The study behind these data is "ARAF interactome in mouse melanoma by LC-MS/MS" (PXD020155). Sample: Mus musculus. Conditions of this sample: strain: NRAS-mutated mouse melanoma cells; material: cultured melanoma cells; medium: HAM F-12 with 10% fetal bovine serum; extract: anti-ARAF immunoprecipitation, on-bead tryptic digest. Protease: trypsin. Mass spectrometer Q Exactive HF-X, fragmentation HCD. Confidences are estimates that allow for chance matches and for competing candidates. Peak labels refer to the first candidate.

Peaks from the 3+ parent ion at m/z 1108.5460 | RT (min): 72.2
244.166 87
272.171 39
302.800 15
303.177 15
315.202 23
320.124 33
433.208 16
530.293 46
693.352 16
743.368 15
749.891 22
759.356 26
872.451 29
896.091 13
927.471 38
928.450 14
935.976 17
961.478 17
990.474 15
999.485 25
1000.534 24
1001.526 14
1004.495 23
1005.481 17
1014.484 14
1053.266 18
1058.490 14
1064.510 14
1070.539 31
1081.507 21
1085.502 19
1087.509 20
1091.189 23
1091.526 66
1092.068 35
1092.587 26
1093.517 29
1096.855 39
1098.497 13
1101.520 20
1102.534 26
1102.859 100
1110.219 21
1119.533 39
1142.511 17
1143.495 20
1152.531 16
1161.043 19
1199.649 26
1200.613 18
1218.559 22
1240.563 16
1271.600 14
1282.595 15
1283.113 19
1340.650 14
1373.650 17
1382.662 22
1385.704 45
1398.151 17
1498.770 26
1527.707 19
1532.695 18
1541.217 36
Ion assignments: 244.166: y2, 315.202: y3, 530.293: y5, 759.356: y7, 872.451: y8, 1000.534: y9, 1199.649: y11, 1385.704: y13, 693.352: y13 2+, 1498.770: y14, 749.891: y14 2+, 1161.043: y22 2+, 1218.559: y23 2+, 1282.595: y24 2+, 1382.662: y26 2+, 1142.511: b10, 1098.497: b21 2+, 1283.113: b24 2+, 1152.531: y22-NH3 2+, 1373.650: y26-H2O 2+, 743.368: b7-NH3, 1102.534: precursor-H2O 3+, 1102.859: precursor-NH3 3+
ID: NGFIQSLKDDPSQSANVLGEAQKLNDSQAPK with an aluminium ion in place of three protons (+23.958 Da) (unlocalised), probability 0.90
Protein match: Immunoglobulin G-binding protein A (spa, P38507)
Measured neutral mass: 3322.616 Da